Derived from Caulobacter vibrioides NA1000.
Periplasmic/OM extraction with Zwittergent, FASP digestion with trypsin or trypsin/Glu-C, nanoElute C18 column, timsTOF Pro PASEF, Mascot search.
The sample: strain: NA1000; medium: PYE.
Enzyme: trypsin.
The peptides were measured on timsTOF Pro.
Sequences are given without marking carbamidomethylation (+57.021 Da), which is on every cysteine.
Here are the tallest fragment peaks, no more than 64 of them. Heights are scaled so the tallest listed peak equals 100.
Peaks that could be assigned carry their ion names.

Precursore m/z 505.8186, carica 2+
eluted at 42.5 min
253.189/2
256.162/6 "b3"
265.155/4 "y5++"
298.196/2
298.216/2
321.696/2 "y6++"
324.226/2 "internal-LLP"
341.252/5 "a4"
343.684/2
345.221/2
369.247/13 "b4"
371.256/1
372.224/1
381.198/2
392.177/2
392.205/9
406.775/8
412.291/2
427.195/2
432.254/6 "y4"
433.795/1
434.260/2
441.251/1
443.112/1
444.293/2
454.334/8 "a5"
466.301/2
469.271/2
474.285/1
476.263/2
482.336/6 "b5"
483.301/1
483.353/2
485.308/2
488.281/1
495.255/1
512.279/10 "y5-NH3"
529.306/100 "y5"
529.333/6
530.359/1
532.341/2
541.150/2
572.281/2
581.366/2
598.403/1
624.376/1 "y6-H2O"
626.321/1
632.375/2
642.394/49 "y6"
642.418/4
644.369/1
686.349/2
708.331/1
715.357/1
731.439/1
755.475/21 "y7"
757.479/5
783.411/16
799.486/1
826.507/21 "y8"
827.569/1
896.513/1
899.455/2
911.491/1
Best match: ALALLPGSLR
Confidence in the match: firm, 99%
Runners-up: none found
Mods: none | Calculated monoisotopic mass: 1009.6284 Da | Share of listed intensity explained: 68% | Bond coverage: 5 of 9 | Protein match: Glycosyltransferase (CCNA_01066, A0A0H3C6E6) | Residues: 192-201 | Stretches of unproven order: A1-L2, G7-R10